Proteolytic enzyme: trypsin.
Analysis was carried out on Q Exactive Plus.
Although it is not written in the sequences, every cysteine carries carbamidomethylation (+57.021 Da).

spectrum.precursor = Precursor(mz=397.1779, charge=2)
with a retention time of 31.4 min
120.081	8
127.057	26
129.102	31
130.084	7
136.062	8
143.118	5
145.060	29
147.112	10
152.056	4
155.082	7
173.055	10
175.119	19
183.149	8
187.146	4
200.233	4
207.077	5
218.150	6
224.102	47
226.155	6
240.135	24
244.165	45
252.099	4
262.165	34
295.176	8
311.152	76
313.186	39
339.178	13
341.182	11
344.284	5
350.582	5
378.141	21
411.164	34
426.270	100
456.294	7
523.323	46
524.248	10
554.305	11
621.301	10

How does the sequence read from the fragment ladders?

The precursor ion (m/z 397.1779, charge 2+) has a neutral mass of 792.341 Da.

y ladder (C-terminus first), start = water + proton (19.018):
y1 147.112: +128.094 = K
y2 244.165: +97.053 = P
y3 411.164: +166.999 = S(+79.97)
y4 524.248: +113.084 = L/I
y5 621.301: +97.053 = P
From the final y ion to the full peptide (MH+): 172.05 = a gap (could be D + G, in either order)

Partial sequence: [172.05 Da]PLS[+79.9663]PK. L = Leu or Ile.

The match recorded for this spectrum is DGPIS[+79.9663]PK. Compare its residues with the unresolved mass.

The gap of 172.05 is DG, calculated 172.048.
The whole peptide comes to 792.342 Da, against 792.341 measured.

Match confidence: almost certain
Identified fragments:
y1-H2O 129.10
y1-NH3 130.08
a2 145.06
y1 147.11
int(GP) 155.08
b2 173.06
y2-H2O 226.16
y2 244.17
b3-H2O 252.10
y5-H3PO4^2+ 262.17
y5^2+ 311.15
y3-H3PO4 313.19
int(PIS[+79.9663]) 378.14
y3 411.16
y4-H3PO4 426.27
y5-H3PO4 523.32
y4 524.25
y5 621.30